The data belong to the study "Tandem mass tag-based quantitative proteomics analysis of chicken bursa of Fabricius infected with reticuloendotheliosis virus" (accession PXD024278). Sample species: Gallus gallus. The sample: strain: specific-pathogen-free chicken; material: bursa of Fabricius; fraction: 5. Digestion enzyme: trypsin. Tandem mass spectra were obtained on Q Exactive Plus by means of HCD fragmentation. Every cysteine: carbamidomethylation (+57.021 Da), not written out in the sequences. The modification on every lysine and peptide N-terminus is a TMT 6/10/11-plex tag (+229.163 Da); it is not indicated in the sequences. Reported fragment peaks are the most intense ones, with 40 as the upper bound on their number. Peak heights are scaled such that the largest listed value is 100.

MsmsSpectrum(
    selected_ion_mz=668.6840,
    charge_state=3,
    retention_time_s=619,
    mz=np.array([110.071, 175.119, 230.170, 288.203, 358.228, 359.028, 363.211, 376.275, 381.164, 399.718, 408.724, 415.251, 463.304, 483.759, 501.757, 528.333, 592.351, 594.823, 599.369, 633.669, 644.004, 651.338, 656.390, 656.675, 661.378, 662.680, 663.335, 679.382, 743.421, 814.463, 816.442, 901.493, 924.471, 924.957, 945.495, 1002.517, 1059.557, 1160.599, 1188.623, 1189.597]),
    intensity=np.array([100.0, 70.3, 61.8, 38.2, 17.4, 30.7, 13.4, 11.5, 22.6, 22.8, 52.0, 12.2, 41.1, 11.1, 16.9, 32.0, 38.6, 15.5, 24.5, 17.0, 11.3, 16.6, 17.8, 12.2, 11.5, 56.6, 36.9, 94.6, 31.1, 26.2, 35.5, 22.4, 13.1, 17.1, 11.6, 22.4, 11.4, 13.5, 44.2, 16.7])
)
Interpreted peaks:
463.304	y2
592.351	y3
679.382	y4
816.442	y5
408.724	y5²⁺
945.495	y6
1002.517	y7
501.757	y7²⁺
358.228	b1
415.251	b2
528.333	b3
599.369	b4
656.390	b5
743.421	b6
814.463	b7
901.493	b8
1059.557	b10
1188.623	b11
663.335	b12²⁺
661.378	y4-H2O
399.718	y5-H2O²⁺
662.680	parent-H2O³⁺
110.071	Imm-H
230.170	intact tag
Possible sequences:
- QGLAGSASTGEHSEKS (0.99)
Elemental formula: C77[13C]8H140N22[15N]2O31; Theoretical neutral mass: 2003.0325 Da; Precursor error: -1.2 ppm; Share of listed intensity explained: 72%; Cleavages seen: 14 of 15; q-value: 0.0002; Order not shown by the fragments: K15-S16